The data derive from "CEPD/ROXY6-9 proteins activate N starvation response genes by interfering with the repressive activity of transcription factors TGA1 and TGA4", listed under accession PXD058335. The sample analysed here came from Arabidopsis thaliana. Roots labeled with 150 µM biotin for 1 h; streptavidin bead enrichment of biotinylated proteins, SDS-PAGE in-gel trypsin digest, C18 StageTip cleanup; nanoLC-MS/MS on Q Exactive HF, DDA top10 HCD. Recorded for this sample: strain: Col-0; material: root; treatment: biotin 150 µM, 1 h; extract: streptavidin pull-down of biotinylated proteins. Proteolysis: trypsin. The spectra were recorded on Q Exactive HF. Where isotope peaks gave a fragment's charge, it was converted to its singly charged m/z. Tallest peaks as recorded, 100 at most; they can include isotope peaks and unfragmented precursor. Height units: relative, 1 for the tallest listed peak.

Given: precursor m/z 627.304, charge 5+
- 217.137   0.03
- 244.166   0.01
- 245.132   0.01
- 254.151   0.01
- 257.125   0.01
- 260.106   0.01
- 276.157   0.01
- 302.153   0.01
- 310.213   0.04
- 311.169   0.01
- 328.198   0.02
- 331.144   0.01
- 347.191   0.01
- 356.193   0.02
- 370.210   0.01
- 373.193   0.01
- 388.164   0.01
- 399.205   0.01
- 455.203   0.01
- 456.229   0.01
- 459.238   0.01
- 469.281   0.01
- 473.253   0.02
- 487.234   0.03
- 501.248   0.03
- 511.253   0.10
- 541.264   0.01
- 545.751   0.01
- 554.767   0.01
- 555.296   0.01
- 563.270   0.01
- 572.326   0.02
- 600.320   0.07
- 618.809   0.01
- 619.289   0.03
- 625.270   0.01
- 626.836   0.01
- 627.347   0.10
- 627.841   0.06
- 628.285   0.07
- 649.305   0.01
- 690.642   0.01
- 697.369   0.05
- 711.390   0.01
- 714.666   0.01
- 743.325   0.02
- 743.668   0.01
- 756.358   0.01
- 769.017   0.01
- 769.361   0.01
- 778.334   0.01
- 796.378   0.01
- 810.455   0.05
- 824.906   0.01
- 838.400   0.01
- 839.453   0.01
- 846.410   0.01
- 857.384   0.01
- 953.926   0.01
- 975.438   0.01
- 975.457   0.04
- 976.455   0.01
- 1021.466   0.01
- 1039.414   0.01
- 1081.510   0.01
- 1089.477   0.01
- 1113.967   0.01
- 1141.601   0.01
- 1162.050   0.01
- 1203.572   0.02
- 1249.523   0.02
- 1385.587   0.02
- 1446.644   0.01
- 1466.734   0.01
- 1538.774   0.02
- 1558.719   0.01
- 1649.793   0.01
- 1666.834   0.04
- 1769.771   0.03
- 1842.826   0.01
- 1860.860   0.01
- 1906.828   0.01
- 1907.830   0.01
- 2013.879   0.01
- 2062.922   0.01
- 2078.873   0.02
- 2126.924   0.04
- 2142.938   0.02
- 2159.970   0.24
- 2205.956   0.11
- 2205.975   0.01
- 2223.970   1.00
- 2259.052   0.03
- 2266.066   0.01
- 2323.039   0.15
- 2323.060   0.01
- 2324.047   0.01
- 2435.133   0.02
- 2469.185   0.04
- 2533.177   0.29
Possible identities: {"IMGAAGVPLVPGYHGHEQDIDHM[Oxidation]KSEAEK": "90%"}
Mods: oxidation on M23; Formula: C135H210N38O44S2; Calculated monoisotopic mass: 3131.4805 Da; Intensity explained: 75%; Bonds covered: 20 of 28; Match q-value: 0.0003; Order not shown by the fragments: I1-M2, A5-G6, G15-E17, Q18-D19, M23-K24, S25-E26, E28-K29
Assignments:
y19 2223.970
y22 2533.177
y19-CH4SO 2159.970
y20 2323.039
y19-H2O 2205.956
PLVPGY internal 627.347
b7 600.320
b8 697.369
b9 810.455
y22-CH4SO 2469.185
VPL internal 310.213
y8 975.457
y18 2126.924
a2 217.137
y15 1769.771
b6 501.248
y20-CH4SO 2259.052
a7 572.326
y10 1203.572
a6 473.253
GAAG internal 257.125
y5 563.270
b2 245.132
y20 13C 2324.047
y3 347.191
y16 13C 1907.830
b3 302.153
b4 373.193
y16 1906.828
y16(2+) 953.926
y7 838.400
MGAA internal 331.144
GVP internal 254.151
PGYH internal 455.203
y17(3+) 690.642
y9(2+) 545.751
y2 276.157
MGA internal 260.106
y8 13C 976.455
y18-CH4SO 2062.922
y16-CH4SO 1842.826
y12 1446.644